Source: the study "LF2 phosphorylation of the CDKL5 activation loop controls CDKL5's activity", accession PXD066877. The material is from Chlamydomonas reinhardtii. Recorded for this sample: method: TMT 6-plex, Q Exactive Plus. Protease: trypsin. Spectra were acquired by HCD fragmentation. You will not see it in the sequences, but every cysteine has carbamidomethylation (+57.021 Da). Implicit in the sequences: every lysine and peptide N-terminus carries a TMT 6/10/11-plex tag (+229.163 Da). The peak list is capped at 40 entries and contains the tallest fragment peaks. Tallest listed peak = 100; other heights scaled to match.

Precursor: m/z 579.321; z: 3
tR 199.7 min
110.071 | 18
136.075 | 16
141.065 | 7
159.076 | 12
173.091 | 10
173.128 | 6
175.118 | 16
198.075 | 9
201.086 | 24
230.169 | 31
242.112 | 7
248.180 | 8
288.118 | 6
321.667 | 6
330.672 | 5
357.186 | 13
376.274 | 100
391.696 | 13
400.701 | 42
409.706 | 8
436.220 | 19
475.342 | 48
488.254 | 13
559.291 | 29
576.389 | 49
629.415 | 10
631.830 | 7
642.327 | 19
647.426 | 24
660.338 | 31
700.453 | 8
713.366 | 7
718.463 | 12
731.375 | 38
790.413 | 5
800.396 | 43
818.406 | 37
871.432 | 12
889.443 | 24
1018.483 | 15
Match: EEATASAEAATVK (high)
PTMs: only the fixed ones
Molecular formula: C68[13C]8H128N16[15N]2O27
Calculated monoisotopic mass: 1734.9405 Da
Matched intensity: 76%
Bonds covered: 11 of 12
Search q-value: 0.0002
Observed mass: 1734.941 Da
Fragment annotation:
110.071 | 18 <?>
136.075 | 16 <?>
141.065 | 7 <AS-H2O internal>
159.076 | 12 <AS internal>
173.091 | 10 <AT internal>
173.128 | 6 <?>
175.118 | 16 <?>
198.075 | 9 <?>
201.086 | 24 <EA internal>
230.169 | 31 <cleaved tag>
242.112 | 7 <?>
248.180 | 8 <?>
288.118 | 6 <SAE internal>
321.667 | 6 <?>
330.672 | 5 <?>
357.186 | 13 <?>
376.274 | 100 <y1>
391.696 | 13 <?>
400.701 | 42 <?>
409.706 | 8 <?>
436.220 | 19 <?>
475.342 | 48 <y2>
488.254 | 13 <b2>
559.291 | 29 <b3>
576.389 | 49 <y3>
629.415 | 10 <y4-H2O>
631.830 | 7 <?>
642.327 | 19 <b4-H2O>
647.426 | 24 <y4>
660.338 | 31 <b4>
700.453 | 8 <y5-H2O>
713.366 | 7 <b5-H2O>
718.463 | 12 <y5>
731.375 | 38 <b5>
790.413 | 5 <a6>
800.396 | 43 <b6-H2O>
818.406 | 37 <b6>
871.432 | 12 <b7-H2O>
889.443 | 24 <b7>
1018.483 | 15 <b8>